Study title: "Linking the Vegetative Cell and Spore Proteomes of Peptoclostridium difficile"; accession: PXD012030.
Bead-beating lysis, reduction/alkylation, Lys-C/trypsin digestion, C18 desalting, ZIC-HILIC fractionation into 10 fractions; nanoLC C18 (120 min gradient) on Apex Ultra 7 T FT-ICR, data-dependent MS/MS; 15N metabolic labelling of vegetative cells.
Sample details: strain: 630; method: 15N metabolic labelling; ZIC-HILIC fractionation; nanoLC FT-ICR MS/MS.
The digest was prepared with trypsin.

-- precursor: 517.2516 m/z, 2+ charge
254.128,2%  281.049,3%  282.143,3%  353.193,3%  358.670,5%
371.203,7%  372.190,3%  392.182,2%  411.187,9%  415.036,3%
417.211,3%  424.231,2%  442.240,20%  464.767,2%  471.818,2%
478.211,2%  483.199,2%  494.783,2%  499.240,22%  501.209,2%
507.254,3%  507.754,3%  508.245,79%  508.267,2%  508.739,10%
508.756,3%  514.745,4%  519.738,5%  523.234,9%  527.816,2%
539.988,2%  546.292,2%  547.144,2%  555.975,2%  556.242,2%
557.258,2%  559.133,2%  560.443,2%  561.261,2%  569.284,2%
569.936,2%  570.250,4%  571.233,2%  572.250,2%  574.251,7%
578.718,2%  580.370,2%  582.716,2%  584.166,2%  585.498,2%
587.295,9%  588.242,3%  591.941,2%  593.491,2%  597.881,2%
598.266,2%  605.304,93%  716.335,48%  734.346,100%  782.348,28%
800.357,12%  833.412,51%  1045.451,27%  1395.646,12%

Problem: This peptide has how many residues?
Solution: Number of residues: 9.

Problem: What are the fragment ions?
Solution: 371.203 y3 +HSK; 442.240 y4 +A; 605.304 y5 +Y; 734.346 y6 +E; 833.412 y7 +V; 417.211 y7(2+); 800.357 b7; 353.193 y3-H2O; 424.231 y4-H2O; 587.295 y5-H2O; 716.335 y6-H2O; 358.670 y6-H2O(2+); 282.143 b3-H2O; 411.187 b4-H2O; 574.251 b5-H2O; 782.348 b7-H2O; 508.245 parent-H2O(2+); 508.739 parent-NH3(2+); 392.182 internal VEY; 501.209 internal EYAH

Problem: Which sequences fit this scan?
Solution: EAVEYAHSK
Posterior probability: 0.99
Runners-up: none

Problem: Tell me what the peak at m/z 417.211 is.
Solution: Peak m/z 417.211 -> y7(2+): the last 7 residues (VEYAHSK), charge 2+.

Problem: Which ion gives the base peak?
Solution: That's y6 at m/z 734.346, in other words the last 6 residues (EYAHSK), charge 1+.

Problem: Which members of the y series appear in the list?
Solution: y3, y4, y5, y6 and y7.

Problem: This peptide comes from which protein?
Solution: Fructose-1,6-bisphosphate aldolase (fba, Q188J1), residues 119 to 127.